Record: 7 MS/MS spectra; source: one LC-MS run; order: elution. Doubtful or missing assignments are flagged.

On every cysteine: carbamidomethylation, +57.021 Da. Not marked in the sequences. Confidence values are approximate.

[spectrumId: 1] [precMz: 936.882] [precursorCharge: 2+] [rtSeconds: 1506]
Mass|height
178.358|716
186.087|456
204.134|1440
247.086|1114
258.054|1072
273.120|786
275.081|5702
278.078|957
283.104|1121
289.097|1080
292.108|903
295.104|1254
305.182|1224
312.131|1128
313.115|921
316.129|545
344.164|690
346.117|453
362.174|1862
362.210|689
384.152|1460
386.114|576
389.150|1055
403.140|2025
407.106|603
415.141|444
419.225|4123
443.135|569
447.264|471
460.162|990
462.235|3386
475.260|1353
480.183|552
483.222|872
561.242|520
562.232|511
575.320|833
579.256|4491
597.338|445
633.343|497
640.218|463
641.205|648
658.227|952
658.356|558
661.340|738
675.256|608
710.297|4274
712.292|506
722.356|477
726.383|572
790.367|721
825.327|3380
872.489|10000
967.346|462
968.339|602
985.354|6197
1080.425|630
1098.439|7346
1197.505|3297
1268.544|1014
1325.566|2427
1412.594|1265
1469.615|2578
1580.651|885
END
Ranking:
1) NCQGSGAVLCDMCGGTGK selected as M+1, almost certain
Matched peaks:
186.087: int. QG
204.134: y2
247.086: a2
258.054: b2-17
273.120: int. QGS
275.081: b2
289.097: int. CQ
305.182: y3
346.117: int. CQG
386.114: b3-17
389.150: int. LCD
403.140: b3
407.106: int. CDM
419.225: y5
443.135: b4-17
460.162: b4
561.242: y6-18
562.232: y6-17
579.256: y6
658.227: b7-17
675.256: b7
710.297: y7
825.327: y8
967.346: y9-18
985.354: y9
1080.425: y10-18
1098.439: y10
1197.505: y11
1268.544: y12
1325.566: y13
1412.594: y14
1469.615: y15
1580.651: y16-17

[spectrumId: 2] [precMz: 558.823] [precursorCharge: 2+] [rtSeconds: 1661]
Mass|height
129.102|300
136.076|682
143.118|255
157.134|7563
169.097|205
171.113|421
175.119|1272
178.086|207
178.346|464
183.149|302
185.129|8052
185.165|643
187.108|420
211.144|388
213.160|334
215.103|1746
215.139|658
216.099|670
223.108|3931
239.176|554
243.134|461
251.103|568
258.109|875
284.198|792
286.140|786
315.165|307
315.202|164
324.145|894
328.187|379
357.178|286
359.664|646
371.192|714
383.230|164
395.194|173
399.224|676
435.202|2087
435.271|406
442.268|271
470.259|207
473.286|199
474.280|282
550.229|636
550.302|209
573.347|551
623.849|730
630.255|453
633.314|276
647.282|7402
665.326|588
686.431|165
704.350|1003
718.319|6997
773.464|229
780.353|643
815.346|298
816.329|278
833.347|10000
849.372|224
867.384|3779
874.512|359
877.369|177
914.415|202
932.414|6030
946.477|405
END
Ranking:
1) ELTSLVQK(carb)R, about even
Matched peaks:
175.119: y1
215.139: a2
243.134: b2
474.280: y3
573.347: y4
686.431: y5
773.464: y6
874.512: y7

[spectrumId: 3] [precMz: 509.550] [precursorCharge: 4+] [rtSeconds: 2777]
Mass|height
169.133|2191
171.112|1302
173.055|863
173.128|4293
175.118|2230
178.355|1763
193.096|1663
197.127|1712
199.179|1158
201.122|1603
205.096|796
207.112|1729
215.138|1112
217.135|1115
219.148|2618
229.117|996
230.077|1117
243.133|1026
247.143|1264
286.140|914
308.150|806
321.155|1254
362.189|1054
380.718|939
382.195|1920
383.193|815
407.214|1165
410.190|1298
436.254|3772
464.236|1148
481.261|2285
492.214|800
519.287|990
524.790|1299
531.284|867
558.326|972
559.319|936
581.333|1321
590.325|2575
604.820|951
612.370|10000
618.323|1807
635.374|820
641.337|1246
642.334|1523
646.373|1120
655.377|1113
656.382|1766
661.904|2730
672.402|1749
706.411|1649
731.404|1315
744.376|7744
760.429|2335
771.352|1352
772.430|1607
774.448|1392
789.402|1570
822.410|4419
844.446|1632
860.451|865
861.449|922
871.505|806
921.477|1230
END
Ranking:
1) LKNHVDLVELLGIADTKR selected as M+1, highly likely
Matched peaks:
175.118: y1
247.143: b4^2
380.718: y7^2
519.287: y4
524.790: b9^2
558.326: y10^2
581.333: b10^2
590.325: y5
760.429: y7

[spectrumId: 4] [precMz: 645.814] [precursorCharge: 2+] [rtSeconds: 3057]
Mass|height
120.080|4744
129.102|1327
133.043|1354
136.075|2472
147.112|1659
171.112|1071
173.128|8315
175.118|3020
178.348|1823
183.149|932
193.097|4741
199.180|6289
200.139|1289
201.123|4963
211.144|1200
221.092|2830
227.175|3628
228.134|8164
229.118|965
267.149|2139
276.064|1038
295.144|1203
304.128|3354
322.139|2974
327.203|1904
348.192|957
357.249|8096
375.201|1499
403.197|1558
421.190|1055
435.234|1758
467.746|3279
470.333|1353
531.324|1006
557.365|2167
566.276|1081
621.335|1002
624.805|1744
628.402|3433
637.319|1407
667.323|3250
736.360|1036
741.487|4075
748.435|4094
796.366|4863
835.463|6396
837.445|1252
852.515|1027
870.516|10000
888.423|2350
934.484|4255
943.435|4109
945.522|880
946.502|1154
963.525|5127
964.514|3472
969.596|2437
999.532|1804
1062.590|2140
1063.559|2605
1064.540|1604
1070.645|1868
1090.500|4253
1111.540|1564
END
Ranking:
1) SIFFETMPYR, almost certain
Matched peaks:
120.080: immonium F
136.075: immonium Y
173.128: a2
175.118: y1
201.123: b2
348.192: b3
435.234: y3
566.276: y4
667.323: y5
796.366: y6
943.435: y7
1090.500: y8

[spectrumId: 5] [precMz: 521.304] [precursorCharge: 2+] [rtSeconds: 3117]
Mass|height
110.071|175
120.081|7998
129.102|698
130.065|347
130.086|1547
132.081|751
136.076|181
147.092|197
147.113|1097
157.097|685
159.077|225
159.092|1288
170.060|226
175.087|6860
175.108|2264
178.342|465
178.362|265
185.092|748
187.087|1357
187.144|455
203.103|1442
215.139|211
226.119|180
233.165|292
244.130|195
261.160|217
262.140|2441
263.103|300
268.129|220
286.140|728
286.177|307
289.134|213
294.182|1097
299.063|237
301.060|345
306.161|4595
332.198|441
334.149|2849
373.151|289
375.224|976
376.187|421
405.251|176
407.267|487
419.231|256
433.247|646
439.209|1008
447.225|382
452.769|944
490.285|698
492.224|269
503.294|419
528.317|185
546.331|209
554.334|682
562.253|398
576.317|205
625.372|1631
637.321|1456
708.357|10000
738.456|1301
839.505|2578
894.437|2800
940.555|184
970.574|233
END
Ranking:
1) TTTLAFIFK, almost certain
Matched peaks:
120.081: immonium F
129.102: y1-18
130.086: y1-17
147.113: y1
175.108: a2
185.092: b2-18
203.103: b2
286.140: b3-18
286.177: int. TLA
294.182: y2
332.198: int. LAF
407.267: y3
433.247: int. TLAF
554.334: y4
625.372: y5
738.456: y6
839.505: y7
940.555: y8

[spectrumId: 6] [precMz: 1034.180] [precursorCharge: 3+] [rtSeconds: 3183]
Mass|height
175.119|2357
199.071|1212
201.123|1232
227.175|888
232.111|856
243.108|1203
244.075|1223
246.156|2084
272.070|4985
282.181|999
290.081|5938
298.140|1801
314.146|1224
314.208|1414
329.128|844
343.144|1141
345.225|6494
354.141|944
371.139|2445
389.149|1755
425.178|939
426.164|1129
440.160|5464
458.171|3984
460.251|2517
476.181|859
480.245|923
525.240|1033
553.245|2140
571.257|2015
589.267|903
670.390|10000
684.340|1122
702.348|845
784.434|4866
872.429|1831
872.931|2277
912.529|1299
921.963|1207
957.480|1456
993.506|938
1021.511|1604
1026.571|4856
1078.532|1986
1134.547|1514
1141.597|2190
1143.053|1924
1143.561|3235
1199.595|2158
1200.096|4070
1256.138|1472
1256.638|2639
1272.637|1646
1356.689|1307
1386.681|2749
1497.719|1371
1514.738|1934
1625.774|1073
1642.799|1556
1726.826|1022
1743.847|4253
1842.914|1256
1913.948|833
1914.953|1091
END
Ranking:
1) ECVSLLLENGAAVTQQNMDNKNPIDVAR selected as M+1, almost certain
Matched peaks:
175.119: y1
201.123: int. SL
227.175: int. LL
243.108: int. QN
246.156: y2
272.070: b2-18
290.081: b2
314.146: int. NGAA
314.208: int. SLL
345.225: y3
371.139: b3-18
389.149: b3
458.171: b4-18
460.251: y4
476.181: b4
571.257: b5-18
589.267: b5
670.390: y6
684.340: b6-18
702.348: b6
784.434: y7
872.429: y15^2
872.931: y15^2 isotope
912.529: y8
921.963: y16^2
957.480: y17^2
1021.511: y19^2
1026.571: y9
1078.532: y20^2
1134.547: y21-17^2
1141.597: y10
1143.053: y21^2
1143.561: y21^2 isotope
1199.595: y22^2
1200.096: y22^2 isotope
1256.138: y23^2
1256.638: y23^2 isotope
1272.637: y11
1356.689: b13
1386.681: y12
1497.719: y13-17
1514.738: y13
1625.774: y14-17
1642.799: y14
1726.826: y15-17
1743.847: y15
1842.914: y16
1913.948: y17
1914.953: y17 isotope

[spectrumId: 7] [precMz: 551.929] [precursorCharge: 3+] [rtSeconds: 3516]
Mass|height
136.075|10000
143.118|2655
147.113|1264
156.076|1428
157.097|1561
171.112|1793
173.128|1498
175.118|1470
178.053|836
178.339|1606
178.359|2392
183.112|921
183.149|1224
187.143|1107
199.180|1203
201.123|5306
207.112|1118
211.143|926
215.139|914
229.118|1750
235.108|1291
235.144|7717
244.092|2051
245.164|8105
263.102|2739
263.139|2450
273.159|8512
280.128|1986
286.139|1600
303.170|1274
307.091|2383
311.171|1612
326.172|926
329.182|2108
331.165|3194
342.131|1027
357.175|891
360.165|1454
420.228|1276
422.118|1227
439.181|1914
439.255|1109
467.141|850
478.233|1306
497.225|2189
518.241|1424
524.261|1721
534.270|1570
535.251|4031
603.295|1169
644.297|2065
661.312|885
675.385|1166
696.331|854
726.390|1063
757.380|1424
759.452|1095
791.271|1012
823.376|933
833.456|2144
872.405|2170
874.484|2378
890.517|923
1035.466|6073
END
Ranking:
1) VYADGIYDLFHFGH, almost certain
Matched peaks:
136.075: immonium Y
156.076: y1
235.144: a2
244.092: int. ADG
263.139: b2
286.139: int. DGI
357.175: int. ADGI
360.165: y3
497.225: y4
518.241: y8^2
603.295: y10^2
644.297: y5
696.331: y12^2
757.380: y6
872.405: y7
1035.466: y8

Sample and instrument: Species of origin: Arabidopsis thaliana. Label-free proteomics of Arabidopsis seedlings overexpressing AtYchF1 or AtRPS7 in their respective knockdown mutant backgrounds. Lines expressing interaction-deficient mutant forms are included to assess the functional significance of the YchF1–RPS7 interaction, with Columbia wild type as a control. Conditions of this sample: material: whole seedlings; time: 11 days old. enzyme=trypsin. Acquired on Orbitrap Fusion Lumos with HCD.